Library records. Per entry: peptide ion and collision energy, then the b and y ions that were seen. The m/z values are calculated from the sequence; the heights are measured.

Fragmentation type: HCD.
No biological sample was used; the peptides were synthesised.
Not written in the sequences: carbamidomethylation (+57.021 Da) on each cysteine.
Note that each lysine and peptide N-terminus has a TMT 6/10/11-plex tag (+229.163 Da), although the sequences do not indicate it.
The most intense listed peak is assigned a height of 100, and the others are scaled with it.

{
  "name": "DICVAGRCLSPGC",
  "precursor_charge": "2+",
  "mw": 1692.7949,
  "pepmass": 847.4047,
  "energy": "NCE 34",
  "productMz": [179.05,236.07,333.12,345.20,420.15,458.28,501.27,581.29,618.31,637.83,681.35,717.38,729.87,758.38,788.42,845.44,849.37,906.39,977.43,1001.54,1076.50,1161.57,1236.53,1274.65,1349.61,1361.69],
  "i": [32.0,34.0,99.0,100.0,20.0,23.0,18.0,12.0,35.0,9.0,24.0,25.0,2.0,11.0,20.0,7.0,2.0,8.0,13.0,2.0,9.0,2.0,14.0,2.0,22.0,6.0],
  "annotation": ["y1","y2","y3","b1","y4","b2","b7^2","b8^2","b3","b9^2","b10^2","b4","b11^2","b12^2","b5","b6","y7","y8","y9","b7","y10","b8","y11","b9","y12","b10"]
}

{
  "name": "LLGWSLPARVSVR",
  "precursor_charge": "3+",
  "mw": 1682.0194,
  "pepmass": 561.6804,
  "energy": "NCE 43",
  "productMz": [175.12,274.19,343.25,361.22,392.74,449.29,456.34,460.29,492.80,513.36,585.84,612.38,614.35,616.39,661.91,670.89,687.43,699.44,705.43,754.96,784.48,786.47,897.56,899.56,984.59,1227.70],
  "i": [100.0,5.0,47.0,11.0,19.0,7.0,25.0,17.0,5.0,53.0,5.0,7.0,17.0,1.0,3.0,26.0,2.0,30.0,10.0,7.0,10.0,45.0,1.0,7.0,3.0,2.0],
  "annotation": ["y1","y2","b1","y3","y7^2","y8^2","b2","y4","y9^2","b3","y10^2","b9^2","y11^2","y5","b10^2","y12^2","y6","b4","b11^2","b12^2","y7","b5","y8","b6","y9","y11"]
}

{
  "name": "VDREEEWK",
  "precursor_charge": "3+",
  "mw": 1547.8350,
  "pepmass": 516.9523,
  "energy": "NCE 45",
  "productMz": [300.69,329.24,365.21,376.28,429.73,444.27,494.25,553.30,562.36,587.29,600.37,610.81,691.40,729.41,820.44,858.45,949.48,987.49,1173.57],
  "i": [14.0,30.0,3.0,100.0,14.0,54.0,16.0,11.0,53.0,4.0,2.0,3.0,18.0,1.0,9.0,3.0,13.0,7.0,2.0],
  "annotation": ["b3^2","b1","b4^2","y1","b5^2","b2","b6^2","y6^2","y2","b7^2","b3","y7^2","y3","b4","y4","b5","y5","b6","b7"]
}

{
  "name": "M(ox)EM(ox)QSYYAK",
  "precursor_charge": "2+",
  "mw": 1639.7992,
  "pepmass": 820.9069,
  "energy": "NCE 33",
  "productMz": [376.28,377.21,447.31,506.25,610.38,773.44,860.47,988.53,1031.44,1135.57,1194.50,1264.61,1265.54],
  "i": [100.0,33.0,76.0,28.0,58.0,46.0,48.0,25.0,9.0,9.0,5.0,10.0,9.0],
  "annotation": ["y1","b1","y2","b2","y3","y4","y5","y6","b6","y7","b7","y8","b8"]
}

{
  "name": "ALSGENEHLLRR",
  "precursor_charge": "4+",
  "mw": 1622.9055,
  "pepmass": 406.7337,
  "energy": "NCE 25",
  "productMz": [175.12,232.15,279.20,301.21,313.18,331.22,347.73,356.20,375.20,404.21,412.25,414.29,469.27,483.94,533.79,558.34,562.30,605.82,687.39],
  "i": [24.0,2.0,3.0,59.0,8.0,1.0,21.0,3.0,17.0,9.0,19.0,77.0,100.0,2.0,31.0,36.0,85.0,35.0,11.0],
  "annotation": ["y1","y5^3","y4^2","b1","y7^3","y2","y5^2","y8^3","y9^3","y10^3","y6^2","b2","y7^2","b11^3","y8^2","b4","y9^2","y10^2","b5"]
}

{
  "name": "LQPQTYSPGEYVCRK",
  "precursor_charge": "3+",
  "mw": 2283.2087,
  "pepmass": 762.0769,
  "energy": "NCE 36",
  "productMz": [266.69,343.25,346.71,376.28,396.24,471.31,477.77,532.38,568.37,619.33,662.85,692.41,696.42,744.38,791.48,794.90,797.47,858.93,907.46,954.54,954.98,960.54,971.49,1047.57,1083.58,1140.60,1237.66,1324.69,1330.68,1487.75,1493.75,1588.80,1716.86,1813.91],
  "i": [2.0,72.0,2.0,27.0,2.0,100.0,23.0,1.0,1.0,26.0,17.0,4.0,14.0,11.0,3.0,13.0,16.0,9.0,88.0,9.0,6.0,12.0,26.0,19.0,3.0,6.0,35.0,17.0,7.0,8.0,2.0,9.0,3.0,5.0],
  "annotation": ["y2^2","b1","y3^2","y1","y4^2","b2","y5^2","y2","b3","y8^2","y9^2","y3","b4","y10^2","y4","y11^2","b5","y12^2","y13^2","y5","b14^2","b6","y14^2","b7","y6","y7","y8","y9","b10","y10","b11","y11","y12","y13"]
}